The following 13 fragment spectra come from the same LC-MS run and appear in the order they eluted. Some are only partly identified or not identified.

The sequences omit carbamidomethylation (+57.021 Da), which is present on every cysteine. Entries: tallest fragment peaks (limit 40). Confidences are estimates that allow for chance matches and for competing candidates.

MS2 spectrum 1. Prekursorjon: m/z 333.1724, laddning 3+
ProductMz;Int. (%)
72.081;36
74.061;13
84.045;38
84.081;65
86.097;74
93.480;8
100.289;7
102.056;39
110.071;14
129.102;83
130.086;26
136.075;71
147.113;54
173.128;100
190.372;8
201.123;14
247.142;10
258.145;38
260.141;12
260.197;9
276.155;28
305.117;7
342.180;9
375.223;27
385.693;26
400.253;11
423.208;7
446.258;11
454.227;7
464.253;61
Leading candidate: KMYEAVEK
Probability correct: 0.95
Protein match: Uncharacterized protein (PSYICH_LOCUS2493, A0A9P0CHA6)
Peak assignments: 147.113 = y1; 74.061 = y1(2+); 276.155 = y2; 375.223 = y3; 446.258 = y4; 260.141 = b2; 423.208 = b3; 129.102 = y1-18; 130.086 = y1-17; 258.145 = y2-18; 72.081 = immonium V; 84.045 = immonium E-18; 84.081 = immonium K-17; 102.056 = immonium E; 136.075 = immonium Y

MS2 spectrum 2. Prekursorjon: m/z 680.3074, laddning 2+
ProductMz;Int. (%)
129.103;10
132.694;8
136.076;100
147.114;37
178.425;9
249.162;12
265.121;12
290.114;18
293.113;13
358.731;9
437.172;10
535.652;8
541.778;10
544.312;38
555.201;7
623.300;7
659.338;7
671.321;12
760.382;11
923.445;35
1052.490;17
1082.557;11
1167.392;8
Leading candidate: GSYEYTDPDGKK
Probability correct: 0.98
Peak assignments: 147.114 = y1; 544.312 = y5; 659.338 = y6; 760.382 = y7; 923.445 = y8; 1052.490 = y9; 437.172 = b4; 129.103 = y1-18; 290.114 = b3-18; 265.121 = int(YT); 293.113 = int(YE); 136.076 = immonium Y

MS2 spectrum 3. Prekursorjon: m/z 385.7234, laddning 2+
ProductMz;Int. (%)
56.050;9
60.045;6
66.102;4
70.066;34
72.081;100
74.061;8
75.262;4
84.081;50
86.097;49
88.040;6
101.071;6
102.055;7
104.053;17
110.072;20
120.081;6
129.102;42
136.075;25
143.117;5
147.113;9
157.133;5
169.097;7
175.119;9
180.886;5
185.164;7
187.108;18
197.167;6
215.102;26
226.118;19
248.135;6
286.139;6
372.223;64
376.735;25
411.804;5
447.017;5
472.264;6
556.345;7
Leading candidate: VDAIPQK
Probability correct: 0.30
Other contenders: other, probability 0.70
Peak assignments: 147.113 = y1; 372.223 = y3; 556.345 = y5; 215.102 = b2; 286.139 = b3; 129.102 = y1-18; 187.108 = a2; 226.118 = int(PQ); 70.066 = immonium P; 72.081 = immonium V; 84.081 = immonium K-17; 86.097 = immonium L/I; 88.040 = immonium D; 101.071 = immonium Q

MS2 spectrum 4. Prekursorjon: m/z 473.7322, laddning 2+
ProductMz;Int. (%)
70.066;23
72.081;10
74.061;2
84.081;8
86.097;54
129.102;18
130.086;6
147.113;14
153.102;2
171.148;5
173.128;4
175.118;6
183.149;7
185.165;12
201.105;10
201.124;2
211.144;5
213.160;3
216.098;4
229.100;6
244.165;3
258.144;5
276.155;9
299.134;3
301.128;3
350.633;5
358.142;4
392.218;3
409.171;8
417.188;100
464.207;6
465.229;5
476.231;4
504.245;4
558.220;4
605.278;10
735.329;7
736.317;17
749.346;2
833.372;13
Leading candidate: IPMEAEEK
Probability correct: 0.98
Protein match: Achaete scute target 1 (PSYICH_LOCUS4680, A0A9P0CJ58)
Peak assignments: 147.113 = y1; 276.155 = y2; 476.231 = y4; 605.278 = y5; 736.317 = y6; 833.372 = y7; 417.188 = y7(2+); 211.144 = b2; 129.102 = y1-18; 130.086 = y1-17; 258.144 = y2-18; 183.149 = a2; 201.105 = int(PM-28); 229.100 = int(PM); 358.142 = int(PME); 558.220 = int(PMEAE); 70.066 = immonium P; 84.081 = immonium K-17; 86.097 = immonium L/I

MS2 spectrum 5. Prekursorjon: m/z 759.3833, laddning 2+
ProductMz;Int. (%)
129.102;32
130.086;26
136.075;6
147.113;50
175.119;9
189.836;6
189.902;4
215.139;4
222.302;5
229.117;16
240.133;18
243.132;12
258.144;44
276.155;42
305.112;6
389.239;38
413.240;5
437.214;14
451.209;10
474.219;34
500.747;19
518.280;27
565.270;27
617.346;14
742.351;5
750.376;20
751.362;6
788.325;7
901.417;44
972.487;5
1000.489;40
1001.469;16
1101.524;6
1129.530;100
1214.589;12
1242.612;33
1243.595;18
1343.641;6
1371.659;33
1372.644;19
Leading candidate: AMREENGIVEIEK
Probability correct: 0.95
Protein match: Glutamine synthetase (PSYICH_LOCUS2371, A0A9P0G9M5)
Peak assignments: 147.113 = y1; 276.155 = y2; 389.239 = y3; 518.280 = y4; 617.346 = y5; 901.417 = b8; 451.209 = b8(2+); 1000.489 = b9; 500.747 = b9(2+); 1129.530 = b10; 565.270 = b10(2+); 1242.612 = b11; 1371.659 = b12; 129.102 = y1-18; 130.086 = y1-17; 258.144 = y2-18; 972.487 = a9; 750.376 = precursor-18(2+); 215.139 = int(EI-28); 229.117 = int(VE); 243.132 = int(EI)

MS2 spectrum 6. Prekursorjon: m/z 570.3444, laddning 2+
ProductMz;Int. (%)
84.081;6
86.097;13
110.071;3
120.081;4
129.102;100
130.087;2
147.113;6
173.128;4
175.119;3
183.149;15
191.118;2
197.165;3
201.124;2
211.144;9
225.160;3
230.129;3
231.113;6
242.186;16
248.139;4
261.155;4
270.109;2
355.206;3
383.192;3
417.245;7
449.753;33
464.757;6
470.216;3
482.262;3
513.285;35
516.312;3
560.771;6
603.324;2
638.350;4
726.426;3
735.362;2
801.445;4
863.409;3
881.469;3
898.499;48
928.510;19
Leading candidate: LKPGDLVGVNK
Probability correct: 0.90
Protein match: AAA+ ATPase domain-containing protein (PSYICH_LOCUS3124, A0A9P0G9P2)
Peak assignments: 147.113 = y1; 261.155 = y2; 417.245 = y4; 516.312 = y5; 801.445 = y8; 898.499 = y9; 449.753 = y9(2+); 242.186 = b2; 129.102 = y1-18; 130.087 = y1-17; 881.469 = y9-17; 225.160 = b2-17; 270.109 = int(PGD); 383.192 = int(PGDL); 482.262 = int(PGDLV); 84.081 = immonium K-17; 86.097 = immonium L/I

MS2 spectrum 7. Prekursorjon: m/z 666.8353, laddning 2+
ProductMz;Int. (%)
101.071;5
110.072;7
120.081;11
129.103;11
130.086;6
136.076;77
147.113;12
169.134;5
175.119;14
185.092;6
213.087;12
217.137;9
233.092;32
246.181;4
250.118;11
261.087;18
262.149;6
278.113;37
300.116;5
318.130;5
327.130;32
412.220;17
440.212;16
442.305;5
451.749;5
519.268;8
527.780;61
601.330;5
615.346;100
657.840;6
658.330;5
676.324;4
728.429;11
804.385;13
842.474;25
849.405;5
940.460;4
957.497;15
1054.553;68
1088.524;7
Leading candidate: YNPDNLPTLER selected as M+1
Probability correct: 0.90
Peak assignments: 175.119 = y1; 615.346 = y5; 728.429 = y6; 842.474 = y7; 957.497 = y8; 1054.553 = y9; 527.780 = y9(2+); 278.113 = b2; 519.268 = y9-17(2+); 261.087 = b2-17; 250.118 = a2; 185.092 = int(PD-28); 213.087 = int(PD); 327.130 = int(NPD); 440.212 = int(PDNL); 136.076 = immonium Y

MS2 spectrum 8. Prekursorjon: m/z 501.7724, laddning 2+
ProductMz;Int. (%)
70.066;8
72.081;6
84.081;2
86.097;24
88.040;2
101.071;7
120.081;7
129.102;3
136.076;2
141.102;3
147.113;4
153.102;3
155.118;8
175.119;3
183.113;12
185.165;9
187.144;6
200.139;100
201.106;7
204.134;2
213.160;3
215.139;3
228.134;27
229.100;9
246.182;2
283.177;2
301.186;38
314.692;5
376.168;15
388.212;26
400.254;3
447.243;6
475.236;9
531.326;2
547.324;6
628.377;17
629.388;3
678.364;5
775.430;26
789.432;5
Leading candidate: NLPMFVPGK
Probability correct: 0.90
Protein match: Piwi (PSYICH_LOCUS14431, A0A9P0D8T4)
Peak assignments: 147.113 = y1; 204.134 = y2; 301.186 = y3; 400.254 = y4; 547.324 = y5; 678.364 = y6; 388.212 = y7(2+); 228.134 = b2; 129.102 = y1-18; 283.177 = y3-18; 200.139 = a2; 201.106 = int(PM-28); 229.100 = int(PM); 376.168 = int(PMF); 475.236 = int(PMFV); 70.066 = immonium P; 72.081 = immonium V; 84.081 = immonium K-17; 86.097 = immonium L/I; 120.081 = immonium F

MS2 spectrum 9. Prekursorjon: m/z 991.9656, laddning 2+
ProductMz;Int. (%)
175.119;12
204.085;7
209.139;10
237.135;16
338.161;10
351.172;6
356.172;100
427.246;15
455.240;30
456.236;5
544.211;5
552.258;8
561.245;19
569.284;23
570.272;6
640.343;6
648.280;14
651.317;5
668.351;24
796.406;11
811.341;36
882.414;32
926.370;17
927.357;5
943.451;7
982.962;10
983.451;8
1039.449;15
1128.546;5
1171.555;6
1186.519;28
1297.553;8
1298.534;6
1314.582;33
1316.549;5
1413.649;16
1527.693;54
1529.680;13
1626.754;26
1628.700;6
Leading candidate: unassigned

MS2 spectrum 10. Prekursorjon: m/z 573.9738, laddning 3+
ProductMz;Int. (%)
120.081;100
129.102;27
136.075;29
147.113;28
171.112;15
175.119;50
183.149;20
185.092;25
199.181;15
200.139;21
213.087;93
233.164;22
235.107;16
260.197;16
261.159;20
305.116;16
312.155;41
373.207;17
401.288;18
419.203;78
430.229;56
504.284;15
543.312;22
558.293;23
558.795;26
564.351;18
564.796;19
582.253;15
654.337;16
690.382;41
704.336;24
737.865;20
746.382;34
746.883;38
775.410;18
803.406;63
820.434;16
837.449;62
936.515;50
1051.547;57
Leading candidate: RFDPSTVKDFLANIP
Probability correct: 0.75
Other contenders: other, probability 0.25
Peak assignments: 419.203 = b3; 704.336 = b6; 803.406 = b7; 746.382 = b13(2+); 737.865 = b13-17(2+); 775.410 = a7; 504.284 = int(KDFL); 120.081 = immonium F; 746.883 = b13(2+) isotope

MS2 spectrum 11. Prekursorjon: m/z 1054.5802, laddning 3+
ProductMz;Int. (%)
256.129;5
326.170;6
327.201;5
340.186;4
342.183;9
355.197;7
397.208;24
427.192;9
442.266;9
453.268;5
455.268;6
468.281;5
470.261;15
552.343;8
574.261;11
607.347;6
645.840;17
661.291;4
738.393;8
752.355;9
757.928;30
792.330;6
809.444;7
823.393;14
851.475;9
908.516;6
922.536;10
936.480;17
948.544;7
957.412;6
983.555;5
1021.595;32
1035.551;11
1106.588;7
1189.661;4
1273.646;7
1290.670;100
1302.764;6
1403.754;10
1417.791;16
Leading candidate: unassigned

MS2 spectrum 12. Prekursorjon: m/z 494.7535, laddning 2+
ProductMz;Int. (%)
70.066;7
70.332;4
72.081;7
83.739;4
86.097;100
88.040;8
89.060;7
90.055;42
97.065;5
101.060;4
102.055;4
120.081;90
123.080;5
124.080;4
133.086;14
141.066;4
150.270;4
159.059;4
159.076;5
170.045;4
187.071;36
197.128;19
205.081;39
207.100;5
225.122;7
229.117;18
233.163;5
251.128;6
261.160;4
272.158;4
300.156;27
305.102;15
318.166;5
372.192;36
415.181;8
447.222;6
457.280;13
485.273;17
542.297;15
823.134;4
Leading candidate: (-17.03)-QLFLGEIDA
Probability correct: 0.95
Protein match: U5 small nuclear ribonucleoprotein 40 kDa protein (PSYICH_LOCUS14642, A0A9P0D804)
Peak assignments: 90.055 = y1; 205.081 = y2; 318.166 = y3; 225.122 = b2; 372.192 = b3; 485.273 = b4; 542.297 = b5; 187.071 = y2-18; 300.156 = y3-18; 197.128 = a2; 457.280 = a4; 229.117 = int(ID); 233.163 = int(LF-28); 261.160 = int(LF); 415.181 = int(GEID); 447.222 = int(FLGE); 86.097 = immonium L/I; 88.040 = immonium D; 102.055 = immonium E; 120.081 = immonium F

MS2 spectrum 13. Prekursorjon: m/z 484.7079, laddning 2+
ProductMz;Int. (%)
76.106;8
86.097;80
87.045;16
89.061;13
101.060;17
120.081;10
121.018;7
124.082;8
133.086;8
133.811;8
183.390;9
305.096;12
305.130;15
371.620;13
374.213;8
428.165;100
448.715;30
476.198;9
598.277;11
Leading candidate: not identified

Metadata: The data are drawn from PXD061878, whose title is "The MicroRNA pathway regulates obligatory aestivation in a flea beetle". Source organism: Psylliodes chrysocephalus. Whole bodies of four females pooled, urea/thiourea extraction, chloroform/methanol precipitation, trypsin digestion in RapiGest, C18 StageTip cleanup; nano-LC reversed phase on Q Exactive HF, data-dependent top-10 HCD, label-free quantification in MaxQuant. Recorded for this sample: material: whole body, adult females (pool of 4). The sample was digested using trypsin. The peptide ions were fragmented by HCD.